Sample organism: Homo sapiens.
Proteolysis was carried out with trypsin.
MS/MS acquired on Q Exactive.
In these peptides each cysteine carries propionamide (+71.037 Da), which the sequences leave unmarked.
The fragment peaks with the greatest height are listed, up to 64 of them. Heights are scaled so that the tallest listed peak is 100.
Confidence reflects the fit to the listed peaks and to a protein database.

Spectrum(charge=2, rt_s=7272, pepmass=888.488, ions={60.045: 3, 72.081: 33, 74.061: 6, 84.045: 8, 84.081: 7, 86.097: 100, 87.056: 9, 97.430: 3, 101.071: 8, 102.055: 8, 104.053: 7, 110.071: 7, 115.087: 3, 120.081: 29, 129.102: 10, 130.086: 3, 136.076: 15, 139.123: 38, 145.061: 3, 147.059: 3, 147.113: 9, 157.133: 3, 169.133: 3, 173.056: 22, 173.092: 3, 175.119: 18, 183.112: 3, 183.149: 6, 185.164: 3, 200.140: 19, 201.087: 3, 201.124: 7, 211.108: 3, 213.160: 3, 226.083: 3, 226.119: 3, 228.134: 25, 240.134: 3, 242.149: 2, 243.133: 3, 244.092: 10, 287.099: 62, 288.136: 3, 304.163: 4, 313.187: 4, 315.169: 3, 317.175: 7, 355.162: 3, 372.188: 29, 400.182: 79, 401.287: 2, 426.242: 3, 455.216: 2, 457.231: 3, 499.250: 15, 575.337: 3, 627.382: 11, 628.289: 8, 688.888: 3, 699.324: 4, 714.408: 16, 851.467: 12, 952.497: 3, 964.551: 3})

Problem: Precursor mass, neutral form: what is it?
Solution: It comes to 1774.961 Da, via (m/z − 1.00728) × 2.

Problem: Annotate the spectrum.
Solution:
ion	m/z
y1	175.12
y3	401.29
y5	627.38
y6	714.41
y7	851.47
y7++	426.24
y8	964.55
y12++	688.89
b1	173.06
b2	287.10
b3	400.18
b4	499.25
b5	628.29
b6	699.32
a1	145.06
a3	372.19
internal-EA-CO	173.09
internal-IV-CO	185.16
internal-NI-CO	200.14
internal-EA	201.09
internal-IV	213.16
internal-NI	228.13
internal-EL	243.13
imm S	60.05
imm V	72.08
imm E-H2O	84.05
imm L/I	86.10
imm N	87.06
imm E	102.06
imm H	110.07

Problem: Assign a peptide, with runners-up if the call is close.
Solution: [+43.0058]-ENIVEAIIHSPELIR [very likely]

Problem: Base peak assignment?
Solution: Peak m/z 86.097 -> imm L/I: the immonium ion of leucine or isoleucine.

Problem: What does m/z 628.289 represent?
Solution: Peak at m/z 628.289, assigned b5: the first 5 residues (ENIVE), charge 1+.

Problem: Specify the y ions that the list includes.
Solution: y1, y3, y5, y6, y7, y8 and y12.

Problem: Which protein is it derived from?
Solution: Importin-7 (IPO7, O95373), residues 93 to 107.